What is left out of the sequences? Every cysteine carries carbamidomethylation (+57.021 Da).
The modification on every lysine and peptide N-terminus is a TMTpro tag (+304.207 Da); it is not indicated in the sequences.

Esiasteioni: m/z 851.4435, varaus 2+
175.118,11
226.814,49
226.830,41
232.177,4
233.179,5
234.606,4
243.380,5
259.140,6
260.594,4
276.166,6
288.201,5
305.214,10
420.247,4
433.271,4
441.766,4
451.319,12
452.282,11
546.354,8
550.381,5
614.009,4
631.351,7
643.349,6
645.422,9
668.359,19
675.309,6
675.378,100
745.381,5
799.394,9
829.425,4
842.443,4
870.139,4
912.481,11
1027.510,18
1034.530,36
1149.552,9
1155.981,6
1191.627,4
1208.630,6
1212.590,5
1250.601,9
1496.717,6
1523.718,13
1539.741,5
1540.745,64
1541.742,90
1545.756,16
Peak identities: y6 (675.378), y9 (1034.530), b3 (668.359), b6 (1027.510), b1 (452.282), b5 (912.481), y1 (175.118), cleaved tag (305.214), b4 (799.394), y11 (1250.601), y10 (1149.552), y2 (276.166), y2-NH3 (259.140), b8 (1212.590), precursor-H2O^2+ (842.443)
Assignment: FTDMIDGQTITR - very strong
PTMs: only the fixed ones
Chemical formula: C67[13C]7H121N17[15N]2O24S
Monoisotopic mass: 1700.8728 Da
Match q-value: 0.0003
Observed mass: 1700.872 Da

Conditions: The digesting enzyme was trypsin. For these measurements the instrument was Orbitrap Fusion Lumos.